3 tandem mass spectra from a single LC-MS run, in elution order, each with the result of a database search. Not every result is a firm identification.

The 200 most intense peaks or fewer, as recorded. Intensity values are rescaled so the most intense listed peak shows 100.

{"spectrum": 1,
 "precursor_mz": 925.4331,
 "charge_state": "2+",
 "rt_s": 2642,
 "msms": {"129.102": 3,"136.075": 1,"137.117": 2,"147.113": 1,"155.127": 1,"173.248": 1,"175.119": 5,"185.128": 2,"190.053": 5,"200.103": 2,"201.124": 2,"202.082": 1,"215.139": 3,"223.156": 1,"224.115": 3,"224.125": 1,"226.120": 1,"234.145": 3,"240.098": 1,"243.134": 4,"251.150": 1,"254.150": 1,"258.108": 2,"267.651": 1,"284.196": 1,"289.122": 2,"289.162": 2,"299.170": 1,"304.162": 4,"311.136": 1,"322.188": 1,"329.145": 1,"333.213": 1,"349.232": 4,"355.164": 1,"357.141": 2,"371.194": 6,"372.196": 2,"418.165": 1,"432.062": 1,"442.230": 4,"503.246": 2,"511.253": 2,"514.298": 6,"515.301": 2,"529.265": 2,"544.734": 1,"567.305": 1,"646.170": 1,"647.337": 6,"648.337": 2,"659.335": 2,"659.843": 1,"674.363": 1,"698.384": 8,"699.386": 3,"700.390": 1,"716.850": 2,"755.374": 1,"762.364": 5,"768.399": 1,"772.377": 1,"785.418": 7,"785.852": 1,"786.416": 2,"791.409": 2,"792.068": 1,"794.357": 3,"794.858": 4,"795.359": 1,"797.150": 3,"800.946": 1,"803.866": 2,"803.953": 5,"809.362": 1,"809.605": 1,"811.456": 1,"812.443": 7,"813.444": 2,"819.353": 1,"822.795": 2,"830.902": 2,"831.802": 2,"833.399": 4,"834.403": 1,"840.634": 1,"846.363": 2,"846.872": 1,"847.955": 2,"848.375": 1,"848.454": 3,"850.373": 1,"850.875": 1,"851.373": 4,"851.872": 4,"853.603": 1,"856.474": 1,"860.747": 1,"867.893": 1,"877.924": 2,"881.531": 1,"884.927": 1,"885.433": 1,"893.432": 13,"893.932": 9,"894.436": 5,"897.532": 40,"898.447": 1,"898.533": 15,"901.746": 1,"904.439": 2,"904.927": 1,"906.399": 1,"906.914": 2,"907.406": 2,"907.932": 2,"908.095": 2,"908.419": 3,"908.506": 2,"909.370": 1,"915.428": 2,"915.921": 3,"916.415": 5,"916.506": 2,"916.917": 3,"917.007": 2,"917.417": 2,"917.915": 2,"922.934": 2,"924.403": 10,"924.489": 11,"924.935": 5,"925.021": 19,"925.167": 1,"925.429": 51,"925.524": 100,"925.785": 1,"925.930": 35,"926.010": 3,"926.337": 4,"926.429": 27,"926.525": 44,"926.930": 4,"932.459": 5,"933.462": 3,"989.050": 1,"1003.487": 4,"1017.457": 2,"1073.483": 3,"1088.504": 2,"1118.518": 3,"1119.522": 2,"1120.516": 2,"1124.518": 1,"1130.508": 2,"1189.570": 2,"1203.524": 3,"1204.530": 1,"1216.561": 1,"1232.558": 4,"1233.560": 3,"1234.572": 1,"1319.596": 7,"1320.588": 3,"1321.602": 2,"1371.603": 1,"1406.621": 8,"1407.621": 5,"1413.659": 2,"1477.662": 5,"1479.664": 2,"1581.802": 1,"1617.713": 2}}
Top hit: IEQASSNN(deam)AM(ox)SPSPIER isolated at M+2 [highly likely, 85%]
Peak labels: 175.119 y1+; 215.139 a2+; 243.134 b2+; 304.162 y2+; 311.136 internal EQA-H2O; 329.145 internal EQA; 371.194 b3+; 372.196 b3+ 13C; 442.230 b4+; 511.253 b5-H2O+; 514.298 y4+; 515.301 y4+ 13C; 529.265 b5+; 698.384 y6+; 699.386 y6+ 13C; 700.390 y6+ 13C2; 768.399 y7-NH3+; 785.418 y7+; 786.416 y7+ 13C; 794.357 y15-H2O++; 794.858 y15-NH3++; 795.359 y15-NH3++ 13C; 867.893 y16++; 915.428 p-H2O++; 915.921 p-NH3++; 916.415 b9+; 932.459 y8+; 933.462 y8+ 13C; 1003.487 y9+; 1118.518 y10+; 1119.522 y10+ 13C; 1120.516 y10+ 13C2; 1232.558 y11+; 1233.560 y11+ 13C; 1234.572 y11+ 13C2; 1319.596 y12+; 1406.621 y13+; 1407.621 y13+ 13C; 1413.659 y14-CH4SO+; 1477.662 y14+

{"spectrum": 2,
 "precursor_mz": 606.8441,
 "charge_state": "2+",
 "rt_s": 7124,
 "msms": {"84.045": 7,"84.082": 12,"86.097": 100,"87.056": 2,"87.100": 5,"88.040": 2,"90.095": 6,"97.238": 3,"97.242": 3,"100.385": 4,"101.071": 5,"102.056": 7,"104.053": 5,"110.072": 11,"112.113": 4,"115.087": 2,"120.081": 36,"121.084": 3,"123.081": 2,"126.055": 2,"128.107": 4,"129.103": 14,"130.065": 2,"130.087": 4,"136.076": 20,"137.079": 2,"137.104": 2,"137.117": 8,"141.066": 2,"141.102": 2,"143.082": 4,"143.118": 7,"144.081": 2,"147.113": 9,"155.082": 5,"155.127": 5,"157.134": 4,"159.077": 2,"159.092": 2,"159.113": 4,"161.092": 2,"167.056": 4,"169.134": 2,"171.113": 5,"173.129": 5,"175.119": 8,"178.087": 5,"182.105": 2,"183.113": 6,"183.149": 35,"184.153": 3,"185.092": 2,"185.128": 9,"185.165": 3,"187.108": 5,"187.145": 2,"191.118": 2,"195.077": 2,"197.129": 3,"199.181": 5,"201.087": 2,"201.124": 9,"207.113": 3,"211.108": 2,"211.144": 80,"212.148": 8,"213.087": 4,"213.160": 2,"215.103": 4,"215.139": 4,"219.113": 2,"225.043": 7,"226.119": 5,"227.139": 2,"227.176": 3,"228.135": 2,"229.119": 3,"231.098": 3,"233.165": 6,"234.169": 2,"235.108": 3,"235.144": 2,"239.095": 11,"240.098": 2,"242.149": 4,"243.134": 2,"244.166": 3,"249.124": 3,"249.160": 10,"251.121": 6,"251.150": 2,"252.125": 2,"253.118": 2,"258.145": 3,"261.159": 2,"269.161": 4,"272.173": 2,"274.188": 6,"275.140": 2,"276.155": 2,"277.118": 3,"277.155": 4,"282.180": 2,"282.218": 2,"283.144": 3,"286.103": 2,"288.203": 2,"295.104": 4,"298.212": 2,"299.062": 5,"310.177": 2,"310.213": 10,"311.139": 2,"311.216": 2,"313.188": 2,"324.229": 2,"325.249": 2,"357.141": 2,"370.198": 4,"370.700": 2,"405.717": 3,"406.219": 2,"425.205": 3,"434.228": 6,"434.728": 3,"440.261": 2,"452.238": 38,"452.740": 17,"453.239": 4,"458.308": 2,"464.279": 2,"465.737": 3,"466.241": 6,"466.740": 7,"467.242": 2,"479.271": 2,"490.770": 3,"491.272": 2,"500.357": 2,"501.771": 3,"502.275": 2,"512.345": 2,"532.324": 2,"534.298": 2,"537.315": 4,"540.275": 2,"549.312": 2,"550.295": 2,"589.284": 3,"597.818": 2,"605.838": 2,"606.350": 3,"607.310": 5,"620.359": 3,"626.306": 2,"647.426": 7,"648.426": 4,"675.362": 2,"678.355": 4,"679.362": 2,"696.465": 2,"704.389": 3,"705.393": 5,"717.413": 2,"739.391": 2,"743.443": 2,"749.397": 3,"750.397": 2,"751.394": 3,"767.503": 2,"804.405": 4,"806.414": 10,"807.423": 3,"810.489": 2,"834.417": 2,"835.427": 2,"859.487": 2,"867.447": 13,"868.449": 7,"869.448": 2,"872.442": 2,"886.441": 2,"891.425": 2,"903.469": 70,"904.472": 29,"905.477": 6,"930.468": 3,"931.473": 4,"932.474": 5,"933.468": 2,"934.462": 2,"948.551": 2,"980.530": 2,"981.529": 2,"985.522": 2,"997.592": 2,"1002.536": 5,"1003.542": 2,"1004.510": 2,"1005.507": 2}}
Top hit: (+26)-ALVPGAGAFEVR [more likely than not, 80%]
Peak labels: 84.045 Imm-E-H2O; 86.097 Imm-L/I; 87.100 Imm-L/I 13C; 102.056 Imm-E; 120.081 Imm-F; 121.084 Imm-F 13C; 155.082 internal PG; 169.134 internal VP-CO; 175.119 y1+; 183.149 a2+; 184.153 a2+ 13C; 185.165 internal LV-CO; 191.118 internal AF-CO; 197.129 internal VP; 201.124 internal EV-CO; 211.108 internal EV-H2O; 211.144 b2+; 212.148 b2+ 13C; 213.160 internal LV; 219.113 internal AF; 226.119 internal PGA; 229.119 internal EV; 249.124 internal FE-CO; 274.188 y2+; 277.118 internal FE; 282.218 a3+; 310.213 b3+; 311.216 b3+ 13C; 452.238 y9++; 452.740 y9++ 13C; 453.239 y9++ 13C2; 501.771 y10++; 502.275 y10++ 13C; 549.312 y11-H2O++; 550.295 y4+; 678.355 y6+; 679.362 y6+ 13C; 749.397 y7+; 750.397 y7+ 13C; 806.414 y8+; 807.423 y8+ 13C; 886.441 y9-NH3+; 903.469 y9+; 904.472 y9+ 13C; 905.477 y9+ 13C2; 1002.536 y10+; 1003.542 y10+ 13C

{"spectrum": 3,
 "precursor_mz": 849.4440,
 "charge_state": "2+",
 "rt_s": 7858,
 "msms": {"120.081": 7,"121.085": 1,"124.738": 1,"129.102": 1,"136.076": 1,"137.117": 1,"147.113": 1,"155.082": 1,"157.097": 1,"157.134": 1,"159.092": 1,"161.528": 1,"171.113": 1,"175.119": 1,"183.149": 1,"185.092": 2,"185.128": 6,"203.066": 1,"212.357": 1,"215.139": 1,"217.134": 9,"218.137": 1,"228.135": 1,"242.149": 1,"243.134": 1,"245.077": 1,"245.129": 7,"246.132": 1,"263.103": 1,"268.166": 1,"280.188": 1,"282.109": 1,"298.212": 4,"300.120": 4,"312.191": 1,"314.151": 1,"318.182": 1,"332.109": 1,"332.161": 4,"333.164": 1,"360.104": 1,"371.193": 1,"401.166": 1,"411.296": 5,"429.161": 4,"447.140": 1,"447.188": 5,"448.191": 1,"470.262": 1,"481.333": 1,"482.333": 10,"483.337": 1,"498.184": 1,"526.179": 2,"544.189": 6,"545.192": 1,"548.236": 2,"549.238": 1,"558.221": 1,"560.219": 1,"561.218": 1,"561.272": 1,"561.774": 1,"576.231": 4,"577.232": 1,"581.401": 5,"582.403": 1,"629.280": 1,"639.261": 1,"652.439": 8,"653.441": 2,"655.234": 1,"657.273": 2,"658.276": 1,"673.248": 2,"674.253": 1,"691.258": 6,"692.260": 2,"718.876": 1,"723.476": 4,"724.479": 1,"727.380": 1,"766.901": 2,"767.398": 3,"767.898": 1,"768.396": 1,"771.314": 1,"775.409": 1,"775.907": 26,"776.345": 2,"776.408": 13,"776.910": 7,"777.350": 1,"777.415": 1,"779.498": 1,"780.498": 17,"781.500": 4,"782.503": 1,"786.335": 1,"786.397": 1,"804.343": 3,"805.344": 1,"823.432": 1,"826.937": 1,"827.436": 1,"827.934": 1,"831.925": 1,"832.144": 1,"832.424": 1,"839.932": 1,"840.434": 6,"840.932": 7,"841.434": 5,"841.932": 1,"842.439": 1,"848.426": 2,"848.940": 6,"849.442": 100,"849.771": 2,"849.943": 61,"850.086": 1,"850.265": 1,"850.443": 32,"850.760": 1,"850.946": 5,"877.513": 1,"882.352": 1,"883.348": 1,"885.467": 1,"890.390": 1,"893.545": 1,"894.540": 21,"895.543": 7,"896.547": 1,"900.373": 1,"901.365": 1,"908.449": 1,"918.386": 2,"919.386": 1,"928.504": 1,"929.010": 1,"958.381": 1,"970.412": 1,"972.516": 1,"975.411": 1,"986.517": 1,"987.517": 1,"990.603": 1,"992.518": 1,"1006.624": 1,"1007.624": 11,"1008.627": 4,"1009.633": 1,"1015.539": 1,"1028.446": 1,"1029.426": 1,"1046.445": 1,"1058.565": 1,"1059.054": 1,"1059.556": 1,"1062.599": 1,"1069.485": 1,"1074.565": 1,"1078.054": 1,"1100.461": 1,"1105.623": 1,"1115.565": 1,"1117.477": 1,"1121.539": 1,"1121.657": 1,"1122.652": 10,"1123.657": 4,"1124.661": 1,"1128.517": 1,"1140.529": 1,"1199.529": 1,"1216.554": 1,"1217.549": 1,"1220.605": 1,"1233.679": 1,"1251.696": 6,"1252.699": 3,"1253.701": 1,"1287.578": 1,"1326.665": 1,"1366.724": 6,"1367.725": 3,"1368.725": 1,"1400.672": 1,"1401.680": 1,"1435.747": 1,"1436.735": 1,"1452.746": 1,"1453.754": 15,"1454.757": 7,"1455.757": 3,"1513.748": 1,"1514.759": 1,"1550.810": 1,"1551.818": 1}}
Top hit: FPSDEDLNGAAVALLR(+10) [almost certain, 99%]
Peak labels: 120.081 Imm-F; 121.085 Imm-F 13C; 157.097 internal PS-CO; 171.113 internal AV; 185.092 internal PS; 185.128 y1+; 203.066 internal SD; 217.134 a2+; 218.137 a2+ 13C; 228.135 internal LN; 242.149 internal AAV; 245.077 internal DE; 245.129 b2+; 246.132 b2+ 13C; 282.109 internal PSD-H2O; 298.212 y2+; 300.120 internal PSD; 314.151 b3-H2O+; 332.109 internal SDE; 332.161 b3+; 333.164 b3+ 13C; 360.104 internal DED; 411.296 y3+; 429.161 internal PSDE; 447.140 internal SDED; 447.188 b4+; 448.191 b4+ 13C; 482.333 y4+; 483.337 y4+ 13C; 544.189 internal PSDED; 545.192 internal PSDED 13C; 548.236 a5+; 549.238 a5+ 13C; 558.221 b5-H2O+; 576.231 b5+; 577.232 b5+ 13C; 581.401 y5+; 582.403 y5+ 13C; 652.439 y6+; 653.441 y6+ 13C; 657.273 internal PSDEDL; 658.276 internal PSDEDL 13C; 673.248 b6-H2O+; 674.253 b6-H2O+ 13C; 691.258 b6+; 692.260 b6+ 13C; 723.476 y7+; 724.479 y7+ 13C; 727.380 y14++; 766.901 y15-H2O++; 767.398 y15-NH3++; 767.898 y15-NH3++ 13C; 768.396 y15-NH3++ 13C2; 775.907 y15++; 776.345 a7+; 776.408 y15++ 13C; 776.910 y15++ 13C2; 777.350 a7+ 13C; 777.415 y15++ 13C3; 780.498 y8+; 781.500 y8+ 13C; 782.503 y8+ 13C2; 786.335 b7-H2O+; 804.343 b7+; 805.344 b7+ 13C; 840.434 p-H2O++; 840.932 p-NH3++; 841.434 p-NH3++ 13C; 841.932 p-NH3++ 13C2; 842.439 p-NH3++ 13C3; 849.442 p++; 849.943 p++ 13C; 850.443 p++ 13C2; 850.946 p++ 13C3; 877.513 y9-NH3+; 890.390 a8+; 894.540 y9+; 895.543 y9+ 13C; 896.547 y9+ 13C2; 900.373 b8-H2O+; 901.365 b8-NH3+; 918.386 b8+; 919.386 b8+ 13C; 958.381 b9-NH3+; 975.411 b9+; 990.603 y10-NH3+; 1007.624 y10+; 1008.627 y10+ 13C; 1009.633 y10+ 13C2; 1029.426 b10-NH3+; 1046.445 b10+; 1100.461 b11-NH3+; 1105.623 y11-NH3+; 1117.477 b11+; 1122.652 y11+; 1123.657 y11+ 13C; 1124.661 y11+ 13C2; 1199.529 b12-NH3+; 1216.554 b12+; 1217.549 b12+ 13C; 1233.679 y12-H2O+; 1251.696 y12+; 1252.699 y12+ 13C; 1253.701 y12+ 13C2; 1287.578 b13+; 1366.724 y13+; 1367.725 y13+ 13C; 1368.725 y13+ 13C2; 1400.672 b14+; 1401.680 b14+ 13C; 1435.747 y14-H2O+; 1436.735 y14-NH3+; 1453.754 y14+; 1454.757 y14+ 13C; 1455.757 y14+ 13C2; 1513.748 b15+; 1514.759 b15+ 13C; 1550.810 y15+; 1551.818 y15+ 13C

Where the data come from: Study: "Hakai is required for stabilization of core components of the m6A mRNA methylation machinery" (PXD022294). Taxonomy: Drosophila melanogaster. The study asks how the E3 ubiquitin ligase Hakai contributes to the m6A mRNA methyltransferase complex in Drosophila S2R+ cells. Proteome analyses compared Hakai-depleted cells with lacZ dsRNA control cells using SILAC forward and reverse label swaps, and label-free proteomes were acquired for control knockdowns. Sample conditions: strain: S2R+; material: cells; silac mix: Hakai knockdown (heavy) vs lacZ control knockdown (light), forward. enzyme=trypsin. Setup: Q Exactive Plus, HCD.